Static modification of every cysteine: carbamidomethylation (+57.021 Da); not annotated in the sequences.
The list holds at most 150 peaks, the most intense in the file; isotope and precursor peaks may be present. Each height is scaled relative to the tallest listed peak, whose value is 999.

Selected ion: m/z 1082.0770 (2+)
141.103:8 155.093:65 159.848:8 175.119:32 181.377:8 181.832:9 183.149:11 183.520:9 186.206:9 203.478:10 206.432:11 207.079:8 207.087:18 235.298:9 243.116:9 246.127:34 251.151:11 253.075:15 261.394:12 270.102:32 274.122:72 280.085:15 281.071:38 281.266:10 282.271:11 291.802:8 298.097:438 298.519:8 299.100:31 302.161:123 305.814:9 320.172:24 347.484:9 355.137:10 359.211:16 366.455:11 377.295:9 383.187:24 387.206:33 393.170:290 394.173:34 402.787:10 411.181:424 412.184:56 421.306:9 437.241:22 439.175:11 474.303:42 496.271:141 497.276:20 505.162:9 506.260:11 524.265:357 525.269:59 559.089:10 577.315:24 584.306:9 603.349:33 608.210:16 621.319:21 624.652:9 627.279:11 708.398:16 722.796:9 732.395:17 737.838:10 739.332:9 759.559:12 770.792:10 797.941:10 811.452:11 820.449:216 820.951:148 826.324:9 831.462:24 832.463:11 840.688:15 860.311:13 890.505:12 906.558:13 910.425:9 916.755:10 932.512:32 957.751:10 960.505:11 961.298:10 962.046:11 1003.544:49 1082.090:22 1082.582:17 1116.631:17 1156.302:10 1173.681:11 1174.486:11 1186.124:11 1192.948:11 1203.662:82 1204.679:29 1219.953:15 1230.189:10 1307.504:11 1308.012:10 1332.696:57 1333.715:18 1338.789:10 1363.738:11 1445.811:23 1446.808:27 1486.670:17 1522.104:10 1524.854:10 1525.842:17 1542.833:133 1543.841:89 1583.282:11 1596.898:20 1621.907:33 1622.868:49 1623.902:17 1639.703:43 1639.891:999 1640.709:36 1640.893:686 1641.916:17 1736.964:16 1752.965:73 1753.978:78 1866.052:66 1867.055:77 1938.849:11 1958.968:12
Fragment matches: 175.119 [y1+ +R], 474.303 [y4+ +TVV], 603.349 [y5+ +E], 732.395 [y6+ +E], 932.512 [y8+ +TV], 1003.544 [y9+ +A], 1116.631 [y10+ +L], 1203.662 [y11+ +S], 1445.811 [y13+ +LE], 1542.833 [y14+ +P], 1639.891 [y15+ +P], 820.449 [y15++], 1752.965 [y16+ +L], 1866.052 [y17+ +L], 298.097 [b2+ +HC], 411.181 [b3+ +L], 524.265 [b4+ +L], 621.319 [b5+ +P], 831.462 [b7+ +PL], 960.505 [b8+ +E], 1332.696 [b12+], 1524.854 [y14-H2O+], 1621.907 [y15-H2O+], 1622.868 [y15-NH3+], 811.452 [y15-H2O++], 280.085 [b2-H2O+], 393.170 [b3-H2O+], 506.260 [b4-H2O+], 270.102 [a2+], 383.187 [a3+], 496.271 [a4+], 246.127 [int(CL-CO)], 274.122 [int(CL)], 387.206 [int(CLL)], 437.241 [int(PPLE)], 299.100 [b2+ iso1], 394.173 [b3-H2O+ iso1], 412.184 [b3+ iso1], 497.276 [a4+ iso1], 525.269 [b4+ iso1], 820.951 [y15++ iso1], 832.463 [b7+ iso1], 1446.808 [y13+ iso1], 1543.841 [y14+ iso1], 1640.893 [y15+ iso1], 1753.978 [y16+ iso1], 1867.055 [y17+ iso1]
Possible identities:
1. HCLLPPLESLATVEETVVR (0.99)
PTMs: only the fixed ones; Elemental formula: C95H159N25O30S; Precursor mass error: -0.5 ppm; Explained intensity: 81%; Cleavages seen: 15 of 18; Taxon: Homo sapiens; Precursor neutral mass: 2162.139 Da; Order not shown by the fragments: H1-C2, T16-V18

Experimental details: Source species: Homo sapiens. Recorded for this sample: clinical group: histologically normal; time: adult; material: monocytes; extract: basic reversed-phase peptide fractionation; method: basic reversed-phase fractionation, LTQ Orbitrap Elite; fraction: 19. Note that fragmentation was by HCD.